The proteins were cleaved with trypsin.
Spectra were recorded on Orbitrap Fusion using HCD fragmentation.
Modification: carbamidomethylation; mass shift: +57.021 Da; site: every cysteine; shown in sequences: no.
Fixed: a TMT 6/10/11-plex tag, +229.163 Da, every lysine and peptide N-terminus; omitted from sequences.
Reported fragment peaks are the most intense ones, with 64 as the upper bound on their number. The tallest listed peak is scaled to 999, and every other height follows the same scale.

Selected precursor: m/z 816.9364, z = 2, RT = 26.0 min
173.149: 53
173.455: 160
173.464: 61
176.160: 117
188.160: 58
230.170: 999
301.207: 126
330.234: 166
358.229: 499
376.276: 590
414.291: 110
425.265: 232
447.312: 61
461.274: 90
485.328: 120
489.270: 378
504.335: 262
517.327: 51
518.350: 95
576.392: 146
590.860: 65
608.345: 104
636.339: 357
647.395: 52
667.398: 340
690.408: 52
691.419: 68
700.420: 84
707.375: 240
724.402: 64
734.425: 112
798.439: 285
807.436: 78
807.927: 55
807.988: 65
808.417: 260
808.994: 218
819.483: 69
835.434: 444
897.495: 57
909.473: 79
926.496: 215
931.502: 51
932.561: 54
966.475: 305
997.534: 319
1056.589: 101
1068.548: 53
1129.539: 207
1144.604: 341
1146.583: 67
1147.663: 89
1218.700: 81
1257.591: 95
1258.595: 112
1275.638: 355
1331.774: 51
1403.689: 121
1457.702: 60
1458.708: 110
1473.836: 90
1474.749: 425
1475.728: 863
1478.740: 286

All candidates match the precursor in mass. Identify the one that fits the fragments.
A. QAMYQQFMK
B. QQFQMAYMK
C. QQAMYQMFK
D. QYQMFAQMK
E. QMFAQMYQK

E, peptide QMFAQMYQK.

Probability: 0.99
Fragment annotation: 230.17 whole tag, 376.28 y1, 358.23 b1, 835.43 b5, 489.27 b2, 636.34 b3, 1275.64 y8, 1144.60 y7, 667.40 y3, 997.53 y6, 966.48 b6, 798.44 y4, 504.34 y2, 808.42 precursor-NH3 2+, 707.38 b4, 926.50 y5, 1129.54 b7, 330.23 a1, 1258.60 b8 M+1, 608.35 a3, 1257.59 b8, 461.27 a2, 909.47 y5-NH3, 807.44 a5, 807.93 precursor-H2O 2+